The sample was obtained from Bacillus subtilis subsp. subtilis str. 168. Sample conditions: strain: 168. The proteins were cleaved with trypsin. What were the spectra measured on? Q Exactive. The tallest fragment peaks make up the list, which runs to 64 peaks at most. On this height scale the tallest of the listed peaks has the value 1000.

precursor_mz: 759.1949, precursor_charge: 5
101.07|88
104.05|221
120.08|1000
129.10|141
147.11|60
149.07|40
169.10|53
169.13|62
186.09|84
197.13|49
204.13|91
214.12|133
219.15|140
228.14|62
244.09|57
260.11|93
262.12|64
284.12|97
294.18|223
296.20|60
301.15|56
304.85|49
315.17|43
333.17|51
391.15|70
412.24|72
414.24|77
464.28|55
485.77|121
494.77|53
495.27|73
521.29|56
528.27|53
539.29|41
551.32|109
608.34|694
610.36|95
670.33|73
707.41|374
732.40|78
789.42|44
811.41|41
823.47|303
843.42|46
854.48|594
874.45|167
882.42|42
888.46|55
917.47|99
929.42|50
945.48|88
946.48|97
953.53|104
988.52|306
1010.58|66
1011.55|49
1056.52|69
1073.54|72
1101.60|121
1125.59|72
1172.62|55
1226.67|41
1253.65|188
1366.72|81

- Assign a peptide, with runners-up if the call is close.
  DGKLPVVNFAAGGVATPADAALMMQLGADGVFVGSGIFK, 99%

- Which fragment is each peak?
  y(1)	147.11
y(2)	294.18
y(3)^2	204.13
y(4)	464.28
y(5)	551.32
y(6)	608.34
y(7)	707.41
y(8)	854.48
y(9)	953.53
y(10)	1010.58
y(11)	1125.59
y(13)	1253.65
y(14)	1366.72
b(3)	301.15
b(4)	414.24
b(6)	610.36
b(8)	823.47
b(8)^2	412.24
b(9)^2	485.77
b(10)^2	521.29
b(13)	1226.67
y(1)-H2O	129.10
b(3)-NH3	284.12
b(17)-NH3^2	789.42
b(20)-H2O^2	917.47
int PA	169.10
int PV-CO	169.13
int AGG	186.09
int PV	197.13
int VN	214.12
int GVA	228.14
int GAD	244.09
int MQ	260.11
int NF	262.12
int PVV	296.20
int GSGI	315.17
int MMQ	391.15
imm(Q)	101.07
imm(M)	104.05
imm(F)	120.08

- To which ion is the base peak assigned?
  Ion: imm(F). m/z: 120.08. Corresponds to the immonium ion of phenylalanine.

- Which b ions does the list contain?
  b3, b4, b6, b8, b9, b10 and b13.

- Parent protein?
  Pyridoxal 5'-phosphate synthase subunit PdxS (pdxS, P37527), residues 202 to 240.